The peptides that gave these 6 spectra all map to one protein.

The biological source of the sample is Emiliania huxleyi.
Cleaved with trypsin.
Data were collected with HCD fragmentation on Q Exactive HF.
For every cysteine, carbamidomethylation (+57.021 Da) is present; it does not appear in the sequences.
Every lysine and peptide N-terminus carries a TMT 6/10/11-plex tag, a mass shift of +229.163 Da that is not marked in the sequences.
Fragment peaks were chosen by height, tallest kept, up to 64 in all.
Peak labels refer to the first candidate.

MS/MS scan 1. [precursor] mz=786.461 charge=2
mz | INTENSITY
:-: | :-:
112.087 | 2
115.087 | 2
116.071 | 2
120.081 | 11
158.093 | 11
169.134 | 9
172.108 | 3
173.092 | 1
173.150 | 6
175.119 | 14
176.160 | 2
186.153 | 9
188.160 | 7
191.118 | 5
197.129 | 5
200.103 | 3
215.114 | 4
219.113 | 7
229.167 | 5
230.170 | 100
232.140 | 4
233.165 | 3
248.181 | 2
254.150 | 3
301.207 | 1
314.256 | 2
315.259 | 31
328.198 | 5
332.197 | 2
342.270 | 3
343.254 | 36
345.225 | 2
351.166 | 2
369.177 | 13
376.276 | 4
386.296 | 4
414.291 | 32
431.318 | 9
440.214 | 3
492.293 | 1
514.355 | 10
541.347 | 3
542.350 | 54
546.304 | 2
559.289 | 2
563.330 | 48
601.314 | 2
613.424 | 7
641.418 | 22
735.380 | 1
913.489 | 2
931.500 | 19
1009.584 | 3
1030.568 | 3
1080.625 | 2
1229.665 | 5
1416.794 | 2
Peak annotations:
175.12: y1
232.14: y2
345.23: y3
492.29: y4
563.33: y5
735.38: y7
931.50: y9
1030.57: y10
1229.67: y12
343.25: b1
414.29: b2
542.35: b3
641.42: b4
1009.58: b8
1080.63: b9
158.09: y1-NH3
215.11: y2-NH3
328.20: y3-NH3
546.30: y5-NH3
913.49: y9-H2O
315.26: a1
386.30: a2
514.36: a3
613.42: a4
169.13: internal-VP-CO
172.11: internal-AQ-CO
191.12: internal-AF-CO
197.13: internal-VP
200.10: internal-AQ
219.11: internal-AF
254.15: internal-PVG
332.20: internal-AFL
369.18: internal-PVGD
440.21: internal-PVGDA
112.09: immonium R-NH3
120.08: immonium F
230.17: intact tag
Possible identities:
  IAQVPVGDAFLGR: 99%

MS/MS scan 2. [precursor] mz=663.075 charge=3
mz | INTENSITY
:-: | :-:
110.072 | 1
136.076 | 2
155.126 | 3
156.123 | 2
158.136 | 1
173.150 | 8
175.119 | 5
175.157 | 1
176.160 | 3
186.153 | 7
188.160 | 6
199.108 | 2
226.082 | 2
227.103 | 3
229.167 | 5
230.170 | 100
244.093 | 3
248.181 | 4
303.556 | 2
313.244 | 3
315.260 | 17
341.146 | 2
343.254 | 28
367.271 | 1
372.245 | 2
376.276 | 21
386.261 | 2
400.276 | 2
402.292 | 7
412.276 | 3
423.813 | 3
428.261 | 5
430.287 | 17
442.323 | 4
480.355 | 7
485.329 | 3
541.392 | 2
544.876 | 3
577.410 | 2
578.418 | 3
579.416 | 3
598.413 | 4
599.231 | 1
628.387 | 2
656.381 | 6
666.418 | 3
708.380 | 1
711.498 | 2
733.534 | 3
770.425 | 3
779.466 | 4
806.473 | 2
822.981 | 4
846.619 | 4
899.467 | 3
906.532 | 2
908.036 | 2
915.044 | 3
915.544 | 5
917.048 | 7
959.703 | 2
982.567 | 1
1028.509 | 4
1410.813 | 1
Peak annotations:
376.28: y1
733.53: y2
367.27: y2 2+
846.62: y3
423.81: y3 2+
959.70: y4
480.36: y4 2+
544.88: y5 2+
666.42: y7 2+
779.47: y9 2+
822.98: y10 2+
343.25: b1
430.29: b2
656.38: b4
770.43: b5
899.47: b6
1028.51: b7
806.47: b10 2+
412.28: b2-H2O
315.26: a1
402.29: a2
628.39: a4
341.15: internal-PEN
599.23: internal-PENEE
230.17: intact tag
Possible identities:
  LSPENEELLKK: 99%

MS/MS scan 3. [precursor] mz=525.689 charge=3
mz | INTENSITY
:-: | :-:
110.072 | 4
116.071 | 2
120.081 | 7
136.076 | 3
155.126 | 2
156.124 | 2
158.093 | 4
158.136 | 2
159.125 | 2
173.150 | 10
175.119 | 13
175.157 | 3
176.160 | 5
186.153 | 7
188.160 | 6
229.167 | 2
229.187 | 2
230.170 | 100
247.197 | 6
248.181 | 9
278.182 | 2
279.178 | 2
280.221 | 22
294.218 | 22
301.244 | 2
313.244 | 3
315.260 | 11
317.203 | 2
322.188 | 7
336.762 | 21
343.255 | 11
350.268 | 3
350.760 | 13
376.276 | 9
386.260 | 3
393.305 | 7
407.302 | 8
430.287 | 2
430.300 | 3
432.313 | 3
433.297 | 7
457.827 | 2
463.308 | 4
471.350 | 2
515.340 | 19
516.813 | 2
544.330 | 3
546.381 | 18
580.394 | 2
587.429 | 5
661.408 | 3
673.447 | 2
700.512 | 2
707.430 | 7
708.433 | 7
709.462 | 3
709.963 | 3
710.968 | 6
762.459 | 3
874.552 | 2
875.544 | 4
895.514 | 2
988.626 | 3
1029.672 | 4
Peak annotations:
433.30: y2
546.38: y3
661.41: y4
762.46: y5
875.54: y6
988.63: y7
587.43: b1
294.22: b1 2+
700.51: b2
350.76: b2 2+
407.30: b3 2+
457.83: b4 2+
1029.67: b5
515.34: b5 2+
230.17: intact tag
Possible identities:
  KILTDLKG: 99%

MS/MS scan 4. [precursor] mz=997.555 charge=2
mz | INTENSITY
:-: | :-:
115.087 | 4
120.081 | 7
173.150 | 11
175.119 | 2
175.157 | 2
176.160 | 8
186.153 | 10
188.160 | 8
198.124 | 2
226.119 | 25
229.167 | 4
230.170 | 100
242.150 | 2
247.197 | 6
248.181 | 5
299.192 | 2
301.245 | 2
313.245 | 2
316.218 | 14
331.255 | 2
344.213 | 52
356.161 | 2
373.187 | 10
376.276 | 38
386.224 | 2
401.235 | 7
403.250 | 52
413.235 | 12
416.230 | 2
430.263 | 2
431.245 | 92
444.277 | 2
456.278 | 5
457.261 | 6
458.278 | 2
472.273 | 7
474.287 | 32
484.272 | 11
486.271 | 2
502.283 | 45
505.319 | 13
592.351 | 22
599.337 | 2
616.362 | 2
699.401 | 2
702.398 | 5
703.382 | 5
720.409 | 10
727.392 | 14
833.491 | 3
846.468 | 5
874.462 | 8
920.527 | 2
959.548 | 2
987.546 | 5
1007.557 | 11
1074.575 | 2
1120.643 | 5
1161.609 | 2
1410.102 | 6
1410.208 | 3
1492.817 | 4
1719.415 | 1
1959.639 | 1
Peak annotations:
376.28: y1
505.32: y2
592.35: y3
720.41: y4
833.49: y5
920.53: y6
1007.56: y7
1120.64: y8
1492.82: y11
344.21: b1
431.25: b2
502.28: b3
599.34: b4
727.39: b5
874.46: b6
987.55: b7
1074.58: b8
1161.61: b9
702.40: y4-H2O
703.38: y4-NH3
413.24: b2-H2O
484.27: b3-H2O
316.22: a1
403.25: a2
474.29: a3
699.40: a5
846.47: a6
959.55: a7
198.12: internal-PQ-CO
226.12: internal-PQ
242.15: internal-IQ
373.19: internal-PQF
486.27: internal-PQFI
120.08: immonium F
230.17: intact tag
Possible identities:
  NSAPQFISSIQSEK: 99%

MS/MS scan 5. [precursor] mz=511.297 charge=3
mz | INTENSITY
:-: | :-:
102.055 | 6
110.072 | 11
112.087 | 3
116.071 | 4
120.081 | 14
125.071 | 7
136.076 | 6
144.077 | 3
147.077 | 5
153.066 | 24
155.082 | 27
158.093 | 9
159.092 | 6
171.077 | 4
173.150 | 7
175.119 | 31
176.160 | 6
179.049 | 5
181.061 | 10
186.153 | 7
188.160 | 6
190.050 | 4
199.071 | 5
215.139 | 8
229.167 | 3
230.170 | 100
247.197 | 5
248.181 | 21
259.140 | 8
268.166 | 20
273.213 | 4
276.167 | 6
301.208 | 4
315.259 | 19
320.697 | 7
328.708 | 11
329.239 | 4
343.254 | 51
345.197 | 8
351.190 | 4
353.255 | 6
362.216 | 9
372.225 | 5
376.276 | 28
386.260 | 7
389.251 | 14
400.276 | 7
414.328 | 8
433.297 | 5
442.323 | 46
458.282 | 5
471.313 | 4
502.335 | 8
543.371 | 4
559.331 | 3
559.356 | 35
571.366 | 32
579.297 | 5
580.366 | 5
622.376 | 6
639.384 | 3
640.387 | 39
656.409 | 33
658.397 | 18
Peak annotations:
175.12: y1
276.17: y2
389.25: y3
502.34: y4
559.36: y5
656.41: y6
328.71: y6 2+
343.25: b1
442.32: b2
571.37: b3
658.40: b4
158.09: y1-NH3
259.14: y2-NH3
372.23: y3-NH3
639.38: y6-NH3
640.39: b4-H2O
315.26: a1
414.33: a2
543.37: a3
155.08: internal-PG
215.14: internal-IT
268.17: internal-PGI
102.06: immonium E
112.09: immonium R-NH3
230.17: intact tag
Possible identities:
  LVESM[Oxidation]APGIITR: 99%

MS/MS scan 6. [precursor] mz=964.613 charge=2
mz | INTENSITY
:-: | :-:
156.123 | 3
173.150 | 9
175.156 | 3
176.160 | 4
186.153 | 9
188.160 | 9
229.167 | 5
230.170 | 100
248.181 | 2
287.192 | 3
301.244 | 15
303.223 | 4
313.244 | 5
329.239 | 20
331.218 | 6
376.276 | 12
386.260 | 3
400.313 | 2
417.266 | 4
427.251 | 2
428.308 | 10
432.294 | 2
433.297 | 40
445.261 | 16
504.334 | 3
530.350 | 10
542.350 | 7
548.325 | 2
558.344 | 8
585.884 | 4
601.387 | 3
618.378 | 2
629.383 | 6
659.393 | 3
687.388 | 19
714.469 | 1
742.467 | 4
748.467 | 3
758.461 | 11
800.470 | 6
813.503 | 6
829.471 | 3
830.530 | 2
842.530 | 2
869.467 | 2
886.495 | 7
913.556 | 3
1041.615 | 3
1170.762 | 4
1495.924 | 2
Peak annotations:
376.28: y1
433.30: y2
548.33: y3
758.46: y5
329.24: b1
428.31: b2
542.35: b3
629.38: b4
742.47: b5
813.50: b6
1170.76: b7
585.88: b7 2+
1495.92: b10
748.47: b10 2+
301.24: a1
400.31: a2
601.39: a4
714.47: a5
230.17: intact tag
Possible identities:
  VVNSLAKPIDGK: 99%
Apparently also in the isolation window: TNIEILQGPNNQK (2+, m/z 964.06): b2 445.26, y2 504.33, b3 558.34, y3 618.38, b4 687.39, b5 800.47, y5 829.47, y6 886.50, b6 913.56, b7 1041.62

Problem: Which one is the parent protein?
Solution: ATP synthase subunit alpha, chloroplastic (atpA, Q4G397).

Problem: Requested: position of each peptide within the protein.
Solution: IAQVPVGDAFLGR (95-107), VVNSLAKPIDGK (108-119), LVESMAPGIITR (129-140), NSAPQFISSIQSEK (467-480), LSPENEELLKK (482-492), KILTDLKG (492-499).

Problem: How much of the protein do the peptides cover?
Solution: Of 499 residues, they cover 69 (14%).